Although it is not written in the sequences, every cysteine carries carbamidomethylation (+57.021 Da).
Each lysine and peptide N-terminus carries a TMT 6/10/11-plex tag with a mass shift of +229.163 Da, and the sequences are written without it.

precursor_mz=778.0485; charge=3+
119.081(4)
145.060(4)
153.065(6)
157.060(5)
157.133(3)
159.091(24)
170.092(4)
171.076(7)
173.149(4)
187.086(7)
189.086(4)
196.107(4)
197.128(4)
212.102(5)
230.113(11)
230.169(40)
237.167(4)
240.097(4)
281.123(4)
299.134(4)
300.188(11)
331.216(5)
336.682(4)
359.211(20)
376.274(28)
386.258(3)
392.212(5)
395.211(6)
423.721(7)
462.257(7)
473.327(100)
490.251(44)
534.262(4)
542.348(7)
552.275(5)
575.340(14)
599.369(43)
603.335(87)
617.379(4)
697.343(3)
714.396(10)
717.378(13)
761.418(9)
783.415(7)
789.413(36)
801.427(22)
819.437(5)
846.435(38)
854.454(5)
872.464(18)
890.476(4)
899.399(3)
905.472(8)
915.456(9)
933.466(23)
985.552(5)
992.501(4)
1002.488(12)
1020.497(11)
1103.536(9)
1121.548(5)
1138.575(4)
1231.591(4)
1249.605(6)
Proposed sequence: EMLWGSSTQLASDGS[+79.9663]PK
ID confidence: 99%
Precursor error: +0.6 ppm | Bond coverage: 13 of 16
Identified fragments:
| m/z | ion |
|---|---|
| 145.060 | internal GS |
| 159.091 | imm W |
| 171.076 | internal ST-H2O |
| 189.086 | internal ST |
| 212.102 | internal TQ-H2O |
| 230.113 | internal TQ |
| 230.169 | cleaved tag |
| 237.167 | y2++ |
| 300.188 | y4-H3PO4++ |
| 331.216 | a1 |
| 359.211 | b1 |
| 376.274 | y1 |
| 462.257 | a2 |
| 473.327 | y2 |
| 490.251 | b2 |
| 542.348 | y3-H3PO4 |
| 575.340 | a3 |
| 599.369 | y4-H3PO4 |
| 603.335 | b3 |
| 697.343 | y4 |
| 714.396 | y5-H3PO4 |
| 761.418 | a4 |
| 789.413 | b4 |
| 801.427 | y6-H3PO4 |
| 846.435 | b5 |
| 872.464 | y7-H3PO4 |
| 899.399 | y6 |
| 905.472 | a6 |
| 915.456 | b6-H2O |
| 933.466 | b6 |
| 985.552 | y8-H3PO4 |
| 992.501 | a7 |
| 1002.488 | b7-H2O |
| 1020.497 | b7 |
| 1103.536 | b8-H2O |
| 1121.548 | b8 |
| 1231.591 | b9-H2O |
| 1249.605 | b9 |

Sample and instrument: This sample is of Homo sapiens origin. Digestion was done with trypsin. The measurements were made on Q Exactive.